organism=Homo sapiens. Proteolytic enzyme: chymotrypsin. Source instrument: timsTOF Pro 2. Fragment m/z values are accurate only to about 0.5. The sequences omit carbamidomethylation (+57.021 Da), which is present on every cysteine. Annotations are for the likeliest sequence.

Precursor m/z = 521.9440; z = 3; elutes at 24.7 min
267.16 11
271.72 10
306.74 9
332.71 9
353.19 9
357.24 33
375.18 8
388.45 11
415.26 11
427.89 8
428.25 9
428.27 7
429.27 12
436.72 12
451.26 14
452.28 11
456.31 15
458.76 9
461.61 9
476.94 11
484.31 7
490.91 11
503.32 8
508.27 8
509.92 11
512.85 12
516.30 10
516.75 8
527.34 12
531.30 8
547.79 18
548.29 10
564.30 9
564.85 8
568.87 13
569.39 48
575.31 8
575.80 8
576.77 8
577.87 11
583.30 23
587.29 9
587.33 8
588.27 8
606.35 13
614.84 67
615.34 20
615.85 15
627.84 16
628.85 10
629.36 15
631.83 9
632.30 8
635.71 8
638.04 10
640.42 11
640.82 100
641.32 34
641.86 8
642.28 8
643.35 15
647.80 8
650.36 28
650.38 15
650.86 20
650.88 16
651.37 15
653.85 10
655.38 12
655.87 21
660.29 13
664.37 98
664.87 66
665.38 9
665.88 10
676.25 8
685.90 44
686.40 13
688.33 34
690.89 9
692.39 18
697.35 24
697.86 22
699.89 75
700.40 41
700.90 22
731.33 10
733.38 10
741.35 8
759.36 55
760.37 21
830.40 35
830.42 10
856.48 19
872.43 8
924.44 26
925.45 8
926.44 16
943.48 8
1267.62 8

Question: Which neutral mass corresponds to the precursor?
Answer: 1562.810 Da, from (m/z − 1.00728) × 3.

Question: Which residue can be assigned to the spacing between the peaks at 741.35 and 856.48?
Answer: The difference is 115.13, which corresponds to aspartate (D), residue mass 115.03.

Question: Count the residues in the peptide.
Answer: The peptide is 14 residues long.

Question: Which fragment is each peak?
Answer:
- y4, 451.26
- y8, 924.44
- b3, 357.24
- b4, 456.31
- b5, 569.39
- b6, 640.42
- b7, 741.35
- b8, 856.48
- b11²⁺, 614.84
- b12²⁺, 664.37
- b13²⁺, 699.89
- a4, 428.27
- p-H2O³⁺, 516.30
- y8 isotope, 925.45

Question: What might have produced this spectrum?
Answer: {"LKDVIATDKEDVAF": "confident, 99%"}

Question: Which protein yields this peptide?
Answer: Malate dehydrogenase, cytoplasmic (MDH1, P40925), residues 65 to 78.

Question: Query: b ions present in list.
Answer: b3, b4, b5, b6, b7, b8, b11, b12 and b13.

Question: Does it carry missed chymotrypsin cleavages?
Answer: 1 skipped, after L1.